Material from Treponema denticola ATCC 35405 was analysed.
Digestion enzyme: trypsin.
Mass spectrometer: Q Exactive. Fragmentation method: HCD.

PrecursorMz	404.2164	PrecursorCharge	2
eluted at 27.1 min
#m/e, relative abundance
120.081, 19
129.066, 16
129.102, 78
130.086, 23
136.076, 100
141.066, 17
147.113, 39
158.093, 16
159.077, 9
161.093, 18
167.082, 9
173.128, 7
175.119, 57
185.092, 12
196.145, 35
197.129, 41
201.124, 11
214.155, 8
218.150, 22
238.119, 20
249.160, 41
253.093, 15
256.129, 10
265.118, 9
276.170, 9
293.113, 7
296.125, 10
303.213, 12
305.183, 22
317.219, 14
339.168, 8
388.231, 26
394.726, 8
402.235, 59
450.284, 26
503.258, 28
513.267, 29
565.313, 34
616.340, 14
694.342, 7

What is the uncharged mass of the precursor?
806.418 Da, where the mass equals 2 times (m/z − 1.00728).

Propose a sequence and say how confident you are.
LYEPSAK (0.99)

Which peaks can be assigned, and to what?
147.11 y1 +K | 218.15 y2 +A | 305.18 y3 +S | 402.24 y4 +P | 694.34 y6 +YE | 129.10 y1-18 | 130.09 y1-17 | 201.12 y2-17 | 513.27 y5-18 | 249.16 a2 | 141.07 internal SA-18 | 159.08 internal SA | 167.08 internal PS-18 | 185.09 internal PS | 238.12 internal PSA-18 | 256.13 internal PSA | 265.12 internal YE-28 | 293.11 internal YE | 136.08 imm(Y)

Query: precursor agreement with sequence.
With a calculated m/z of 404.2160, the error comes to +1.0 ppm.

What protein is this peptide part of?
DUF2225 domain-containing protein (TDE_2274, Q73KE4), residues 56 to 62.

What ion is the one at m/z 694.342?
The annotation at m/z 694.342 is y6, which stands for the last 6 residues (YEPSAK), charge 1+.